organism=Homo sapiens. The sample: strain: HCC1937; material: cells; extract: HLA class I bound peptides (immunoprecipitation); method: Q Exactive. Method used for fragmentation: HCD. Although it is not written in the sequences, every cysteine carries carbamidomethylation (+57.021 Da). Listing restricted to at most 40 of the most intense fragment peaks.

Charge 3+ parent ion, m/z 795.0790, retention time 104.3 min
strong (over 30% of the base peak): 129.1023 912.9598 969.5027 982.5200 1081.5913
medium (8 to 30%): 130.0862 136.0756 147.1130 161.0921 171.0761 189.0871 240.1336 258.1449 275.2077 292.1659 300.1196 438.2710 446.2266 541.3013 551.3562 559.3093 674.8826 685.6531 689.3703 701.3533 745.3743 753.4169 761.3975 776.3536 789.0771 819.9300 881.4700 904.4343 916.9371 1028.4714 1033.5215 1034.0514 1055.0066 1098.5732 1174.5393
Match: TSEKLGEWNEKVTQSDLYKK
Conf.: confident, 99%
Could also be: none close
PTMs: none
Chemical formula: C105H167N27O36
Calculated mass: 2382.2067 Da
Precursor error: +3.5 ppm
Matched intensity: 89%
Measured neutral mass: 2382.215 Da
Order taken from the database: G6-E7, W8-E10, S15-D16
Identified fragments: y1-H2O+ = 129.1023, y1-NH3+ = 130.0862, imm Y = 136.0756, y1+ = 147.1130, a2+ = 161.0921, b2-H2O+ = 171.0761, b2+ = 189.0871, int(EK-H2O) = 240.1336, int(EK) = 258.1449, y2+ = 275.2077, int(YK) = 292.1659, b3-H2O+ = 300.1196, y3+ = 438.2710, b4+ = 446.2266, y9++ = 541.3013, y4+ = 551.3562, b5+ = 559.3093, y17+++ = 689.3703, b12++ = 701.3533, b7+ = 745.3743, y6+ = 753.4169, y19+++ = 761.3975, precursor-H2O+++ = 789.0771, y13++ = 819.9300, y7+ = 881.4700, y15++ = 912.9598, b16++ = 916.9371, y16++ = 969.5027, y8+ = 982.5200, b9-NH3+ = 1028.4714, b18++ = 1055.0066, y9+ = 1081.5913, b10+ = 1174.5393